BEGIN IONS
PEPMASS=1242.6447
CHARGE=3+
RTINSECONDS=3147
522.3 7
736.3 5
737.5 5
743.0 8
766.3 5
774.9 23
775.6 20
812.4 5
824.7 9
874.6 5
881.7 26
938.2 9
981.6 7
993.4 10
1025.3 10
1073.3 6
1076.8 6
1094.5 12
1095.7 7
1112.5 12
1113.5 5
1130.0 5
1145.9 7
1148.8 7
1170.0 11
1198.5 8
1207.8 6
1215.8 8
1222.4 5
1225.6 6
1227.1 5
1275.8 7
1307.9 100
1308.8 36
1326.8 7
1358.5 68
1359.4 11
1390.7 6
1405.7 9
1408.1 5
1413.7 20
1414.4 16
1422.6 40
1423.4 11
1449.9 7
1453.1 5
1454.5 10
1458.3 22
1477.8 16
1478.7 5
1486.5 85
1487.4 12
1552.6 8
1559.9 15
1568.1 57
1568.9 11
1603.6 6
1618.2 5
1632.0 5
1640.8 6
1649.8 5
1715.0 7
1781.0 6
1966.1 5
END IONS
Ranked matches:
- VTVEYYGAQTPLNQLSSINVPEARM[+15.9949]LVITPYDK - very strong
Modified residues: oxidation on M25
Molecular formula: C167H265N41O53S
Theoretical neutral mass: 3724.9022 Da
Precursor error: +2.7 ppm
Explained intensity: 59%
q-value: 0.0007
Assignments: 522.3 [y4] | 736.3 [y6] | 737.5 [b6-H2O] | 774.9 [y13(2+)] | 812.4 [b7] | 824.7 [y14(2+)] | 881.7 [y15(2+)] | 938.2 [y16(2+)] | 981.6 [y17(2+)] | 993.4 [b9-H2O] | 1025.3 [y18(2+)] | 1094.5 [b10-H2O] | 1112.5 [b10] | 1113.5 [b10 M+1] | 1145.9 [y20(2+)] | 1307.9 [y23(2+)] | 1358.5 [y24(2+)] | 1413.7 [y25-NH3(2+) or y25-H2O(2+)] | 1422.6 [y25(2+)] | 1486.5 [y27(2+)] | 1552.6 [b28(2+)] | 1568.1 [y28(2+)]

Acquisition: Taxon: Bacillus subtilis subsp. subtilis str. 168. Proteins were proteolysed with trypsin. Spectra were acquired by CID fragmentation. Fragment m/z values are accurate only to about 0.5.